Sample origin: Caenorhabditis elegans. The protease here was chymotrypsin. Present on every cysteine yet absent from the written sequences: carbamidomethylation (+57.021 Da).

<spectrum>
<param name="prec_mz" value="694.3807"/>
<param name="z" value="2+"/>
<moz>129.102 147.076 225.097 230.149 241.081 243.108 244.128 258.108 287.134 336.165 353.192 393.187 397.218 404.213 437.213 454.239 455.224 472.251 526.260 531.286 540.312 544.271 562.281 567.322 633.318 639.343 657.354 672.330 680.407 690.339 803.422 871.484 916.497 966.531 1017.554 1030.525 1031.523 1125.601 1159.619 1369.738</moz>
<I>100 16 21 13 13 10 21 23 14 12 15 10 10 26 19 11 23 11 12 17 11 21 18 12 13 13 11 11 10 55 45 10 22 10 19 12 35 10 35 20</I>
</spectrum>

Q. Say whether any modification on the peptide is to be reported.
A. No, none.

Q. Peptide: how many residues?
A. Its length is 13 residues.

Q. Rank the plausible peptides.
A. QNKTIIGAGTKEQ
Posterior probability: 99%

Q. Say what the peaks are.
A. y1+ = 147.08 | b2-H2O+ = 225.10 | internal KT = 230.15 | b2+ = 243.11 | y2-H2O+ = 258.11 | internal GAGT = 287.13 | b3-H2O+ = 353.19 | y3+ = 404.21 | b4-H2O+ = 454.24 | b4-NH3+ = 455.22 | b4+ = 472.25 | y5-H2O+ = 544.27 | y5+ = 562.28 | b5-H2O+ = 567.32 | y6+ = 633.32 | y7-H2O+ = 672.33 | b6-H2O+ = 680.41 | y7+ = 690.34 | y8+ = 803.42 | b10-H2O+ = 966.53 | y10+ = 1017.55

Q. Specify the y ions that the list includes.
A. y1, y3, y5, y6, y7, y8 and y10.

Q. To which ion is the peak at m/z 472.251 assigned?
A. What appears at m/z 472.251 is b4+, namely the first 4 residues (QNKT), charge 1+.